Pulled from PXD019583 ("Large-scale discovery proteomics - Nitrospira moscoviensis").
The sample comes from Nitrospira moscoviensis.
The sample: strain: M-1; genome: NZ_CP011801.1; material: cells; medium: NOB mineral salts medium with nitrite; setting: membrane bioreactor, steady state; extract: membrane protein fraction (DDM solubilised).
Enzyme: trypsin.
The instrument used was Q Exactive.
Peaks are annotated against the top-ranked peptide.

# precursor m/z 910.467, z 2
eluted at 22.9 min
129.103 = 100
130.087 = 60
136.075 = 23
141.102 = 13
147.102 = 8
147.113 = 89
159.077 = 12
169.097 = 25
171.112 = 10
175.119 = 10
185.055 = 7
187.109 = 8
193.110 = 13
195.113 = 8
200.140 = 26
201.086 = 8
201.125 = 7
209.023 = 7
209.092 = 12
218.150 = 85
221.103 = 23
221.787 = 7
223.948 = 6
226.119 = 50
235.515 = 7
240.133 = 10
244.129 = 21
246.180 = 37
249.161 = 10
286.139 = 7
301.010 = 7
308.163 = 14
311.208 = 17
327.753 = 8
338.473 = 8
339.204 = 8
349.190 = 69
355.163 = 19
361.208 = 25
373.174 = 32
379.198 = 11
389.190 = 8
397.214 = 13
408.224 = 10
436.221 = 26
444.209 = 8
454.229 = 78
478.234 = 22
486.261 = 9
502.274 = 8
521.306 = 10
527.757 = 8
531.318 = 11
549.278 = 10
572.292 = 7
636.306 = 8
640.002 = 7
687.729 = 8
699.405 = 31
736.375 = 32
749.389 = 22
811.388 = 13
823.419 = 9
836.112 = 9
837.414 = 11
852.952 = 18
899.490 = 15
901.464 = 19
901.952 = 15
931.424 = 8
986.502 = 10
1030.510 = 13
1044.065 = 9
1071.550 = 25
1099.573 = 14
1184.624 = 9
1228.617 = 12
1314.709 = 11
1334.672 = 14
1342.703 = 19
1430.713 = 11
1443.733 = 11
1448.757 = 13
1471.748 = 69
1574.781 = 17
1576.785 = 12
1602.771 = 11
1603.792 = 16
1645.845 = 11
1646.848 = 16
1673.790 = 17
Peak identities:
y1 +K: 147.11
y2 +A: 218.15
y3 +M: 349.19
y4 +E: 478.23
y5 +A: 549.28
y6 +S: 636.31
y7 +L: 749.39
y13: 1334.67
y15 +EL: 1576.79
y16++ +K: 852.95
b2 +DK: 244.13
b3 +E: 373.17
b4 +L: 486.26
b8: 899.49
b10 +GD: 1071.55
b11 +L: 1184.62
b13 +SA: 1342.70
b14 +E: 1471.75
b14++: 736.38
b15 +M: 1602.77
b16 +A: 1673.79
b16++: 837.41
y1-H2O: 129.10
y1-NH3: 130.09
y2-H2O: 200.14
y2-NH3: 201.13
y14-NH3: 1430.71
b2-H2O: 226.12
b3-H2O: 355.16
b10-NH3++: 527.76
a13: 1314.71
a15: 1574.78
parent-H2O++: 901.46
parent-NH3++: 901.95
SA internal: 159.08
GL internal: 171.11
AE internal: 201.09
GDL internal: 286.14
Call: DKELSGLRGDLSAEMAK (99%)
Mods: none; Theoretical neutral mass: 1818.9146 Da; Intensity explained: 58%; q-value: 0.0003; Source protein: Putative Outer membrane protein, OmpA/MotB family (NITMOv2_0198, A0A0K2G6R5); Residues: 252-268; Taxon: Nitrospira moscoviensis; Measured neutral mass: 1818.919 Da; Residues whose order the peaks leave open: S5-R8, G9-D10